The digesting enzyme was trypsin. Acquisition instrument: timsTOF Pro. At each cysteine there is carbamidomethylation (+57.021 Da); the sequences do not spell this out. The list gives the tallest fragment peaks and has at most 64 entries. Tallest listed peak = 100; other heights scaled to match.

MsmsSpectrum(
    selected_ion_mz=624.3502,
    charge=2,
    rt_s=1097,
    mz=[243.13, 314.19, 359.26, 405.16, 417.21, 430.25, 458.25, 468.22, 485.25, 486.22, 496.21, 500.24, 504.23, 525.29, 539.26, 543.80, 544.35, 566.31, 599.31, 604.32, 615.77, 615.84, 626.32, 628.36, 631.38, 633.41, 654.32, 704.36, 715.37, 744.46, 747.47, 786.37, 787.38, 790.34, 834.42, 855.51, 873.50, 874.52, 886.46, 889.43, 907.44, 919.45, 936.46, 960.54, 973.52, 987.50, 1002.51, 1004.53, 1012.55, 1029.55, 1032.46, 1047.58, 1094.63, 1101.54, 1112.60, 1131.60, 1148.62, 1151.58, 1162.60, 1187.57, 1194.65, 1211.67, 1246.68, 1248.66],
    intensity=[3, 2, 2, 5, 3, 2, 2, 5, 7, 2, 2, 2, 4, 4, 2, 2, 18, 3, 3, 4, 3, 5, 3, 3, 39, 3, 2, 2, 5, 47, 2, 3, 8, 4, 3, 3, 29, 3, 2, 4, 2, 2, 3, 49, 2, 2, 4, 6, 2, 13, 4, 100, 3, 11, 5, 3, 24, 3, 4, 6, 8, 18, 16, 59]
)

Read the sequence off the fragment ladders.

Neutral mass 1246.686 Da (precursor m/z 624.3502, 2+).

Reading the y ions from the C-terminus, with water plus a proton (19.018) as the start:
y? 359.26: +340.24 = a gap that this step does not resolve
y? 544.35: +185.09 = possibly A + N, or G + Q (order not shown)
y? 631.38: +87.03 = S
y? 744.46: +113.08 = L/I
y? 873.50: +129.04 = E
y? 960.54: +87.04 = S
y? 1047.58: +87.04 = S
y? 1148.62: +101.04 = T
Going from the last y ion to the whole peptide (MH+): 99.07 = V

b ladder from the N-terminus, baseline proton = 1.007:
b? 504.23: +503.22 = a gap that this step does not resolve
b? 704.36: +200.13 = possibly L/I + S, or T + V (order not shown)
b? 889.43: +185.07 = possibly A + N, or G + Q (order not shown)
b? 1002.51: +113.08 = L/I
The last b ion falls 227.17 short of MH+ minus water, which corresponds to possibly K + V (order not shown)

Putting the steps together: VTSSELS[185.07]L[227.17]. This is not a full sequence. L stands for leucine or isoleucine, which have the same mass.

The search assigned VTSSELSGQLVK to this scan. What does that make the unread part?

185.07 Da is GQ, whose residues add up to 185.080.
227.17 Da is VK, whose residues add up to 227.163.
Peptide mass: 1246.677 Da (calculated).

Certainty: confident
Explained peaks: 359.26: y3+ +LVK, 544.35: y5+ +GQ, 631.38: y6+ +S, 744.46: y7+ +L, 873.50: y8+ +E, 960.54: y9+ +S, 1047.58: y10+ +S, 1148.62: y11+ +T, 504.23: b5+, 704.36: b7+ +LS, 889.43: b9+ +GQ, 1002.51: b10+ +L, 855.51: y8-H2O+, 1029.55: y10-H2O+, 1131.60: y11-NH3+, 486.22: b5-H2O+, 599.31: b6-H2O+, 615.84: prec-NH3++, 243.13: int. EL, 405.16: int. TSSE